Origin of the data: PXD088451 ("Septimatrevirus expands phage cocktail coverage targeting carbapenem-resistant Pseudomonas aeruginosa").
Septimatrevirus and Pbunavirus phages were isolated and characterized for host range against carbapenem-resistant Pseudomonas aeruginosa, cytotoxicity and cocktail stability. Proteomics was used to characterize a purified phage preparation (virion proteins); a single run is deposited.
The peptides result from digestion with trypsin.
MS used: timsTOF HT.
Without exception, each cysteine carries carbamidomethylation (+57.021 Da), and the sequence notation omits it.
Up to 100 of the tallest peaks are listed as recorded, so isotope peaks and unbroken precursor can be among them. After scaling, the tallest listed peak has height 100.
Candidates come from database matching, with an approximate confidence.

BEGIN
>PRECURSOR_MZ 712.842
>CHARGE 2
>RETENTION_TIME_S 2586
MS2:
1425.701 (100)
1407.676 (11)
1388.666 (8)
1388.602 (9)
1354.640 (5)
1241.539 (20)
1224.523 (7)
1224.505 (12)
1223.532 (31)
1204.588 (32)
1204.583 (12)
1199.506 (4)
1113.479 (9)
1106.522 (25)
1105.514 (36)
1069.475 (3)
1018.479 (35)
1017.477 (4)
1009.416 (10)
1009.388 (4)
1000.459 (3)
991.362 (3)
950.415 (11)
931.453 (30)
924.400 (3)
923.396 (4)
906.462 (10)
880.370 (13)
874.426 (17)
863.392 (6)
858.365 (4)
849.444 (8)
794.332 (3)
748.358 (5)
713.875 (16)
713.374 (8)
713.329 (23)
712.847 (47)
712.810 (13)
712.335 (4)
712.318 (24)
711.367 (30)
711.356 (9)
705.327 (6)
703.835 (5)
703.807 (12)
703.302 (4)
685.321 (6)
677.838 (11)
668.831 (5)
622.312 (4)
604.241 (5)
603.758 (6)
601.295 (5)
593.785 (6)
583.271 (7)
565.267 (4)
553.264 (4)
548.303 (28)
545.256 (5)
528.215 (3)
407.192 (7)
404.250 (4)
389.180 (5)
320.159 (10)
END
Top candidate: GYVSSGYYGSGVTK (0.99)
Formula: C64H93N15O22
Explained intensity: 27%
Cleavages seen: 7 of 13
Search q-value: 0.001
Precursor neutral mass: 1423.669 Da
Order not shown by the fragments: G1-Y2, G9-S10, G11-K14
Labelled peaks: b3 (320.159), b4-H2O (389.180), y4 (404.250), b4 (407.192), y6 (548.303), y11^2+ (553.264), y12-H2O^2+ (593.785), precursor-H2O^2+ (703.835), y8 (874.426), y9 (931.453), y10 (1018.479), y11 (1105.514), y11 M+1 (1106.522), y12 (1204.583)